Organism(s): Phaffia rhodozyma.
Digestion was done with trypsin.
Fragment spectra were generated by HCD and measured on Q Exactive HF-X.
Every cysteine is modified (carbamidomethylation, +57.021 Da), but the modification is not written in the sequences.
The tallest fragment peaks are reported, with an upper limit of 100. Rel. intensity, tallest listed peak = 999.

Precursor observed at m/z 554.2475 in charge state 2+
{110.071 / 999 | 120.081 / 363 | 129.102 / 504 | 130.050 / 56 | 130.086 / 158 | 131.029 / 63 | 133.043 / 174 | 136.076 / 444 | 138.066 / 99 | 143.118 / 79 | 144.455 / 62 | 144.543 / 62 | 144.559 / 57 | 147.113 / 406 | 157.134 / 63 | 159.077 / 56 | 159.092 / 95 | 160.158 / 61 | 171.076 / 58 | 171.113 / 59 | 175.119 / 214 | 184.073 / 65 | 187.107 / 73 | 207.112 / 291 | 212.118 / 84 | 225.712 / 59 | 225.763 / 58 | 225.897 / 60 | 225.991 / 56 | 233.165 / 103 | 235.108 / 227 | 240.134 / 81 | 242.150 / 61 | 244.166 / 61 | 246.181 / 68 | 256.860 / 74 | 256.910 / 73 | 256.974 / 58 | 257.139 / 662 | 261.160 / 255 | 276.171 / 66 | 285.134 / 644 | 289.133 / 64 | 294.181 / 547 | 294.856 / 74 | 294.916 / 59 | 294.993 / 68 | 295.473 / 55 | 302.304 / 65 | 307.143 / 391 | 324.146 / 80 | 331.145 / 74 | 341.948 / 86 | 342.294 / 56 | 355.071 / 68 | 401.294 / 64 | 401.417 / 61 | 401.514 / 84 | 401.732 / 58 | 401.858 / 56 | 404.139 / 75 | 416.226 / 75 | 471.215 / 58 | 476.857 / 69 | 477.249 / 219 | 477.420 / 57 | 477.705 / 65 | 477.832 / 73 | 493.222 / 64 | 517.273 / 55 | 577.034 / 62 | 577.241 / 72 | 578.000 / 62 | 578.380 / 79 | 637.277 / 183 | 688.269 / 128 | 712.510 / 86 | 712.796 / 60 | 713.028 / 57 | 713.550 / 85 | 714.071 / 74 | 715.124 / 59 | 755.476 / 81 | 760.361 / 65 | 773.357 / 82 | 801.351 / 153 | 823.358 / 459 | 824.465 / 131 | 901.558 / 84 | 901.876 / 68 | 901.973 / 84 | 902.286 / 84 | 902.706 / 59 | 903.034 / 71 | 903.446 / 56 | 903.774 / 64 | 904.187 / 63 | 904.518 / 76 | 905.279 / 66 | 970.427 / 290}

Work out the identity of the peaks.
147.113 → y1 +K
307.143 → y2 +C
477.249 → y4 +GL
637.277 → y5 +C
823.358 → y6 +W
970.427 → y7 +F
285.134 → b2 +HF
471.215 → b3 +W
688.269 → b5 +CG
801.351 → b6 +L
129.102 → y1-H2O
130.086 → y1-NH3
289.133 → y2-H2O
257.139 → a2
773.357 → a6
331.145 → internal-CGL
404.139 → internal-WCG
110.071 → Imm-H
120.081 → Imm-F
133.043 → Imm-C(cam)
159.092 → Imm-W

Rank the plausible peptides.
HFWCGLCK
ID confidence: confident, 99%

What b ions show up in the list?
b2, b3, b5 and b6.

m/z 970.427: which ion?
The peak at m/z 970.427 belongs to y7, i.e. the last 7 residues (FWCGLCK), charge 1+.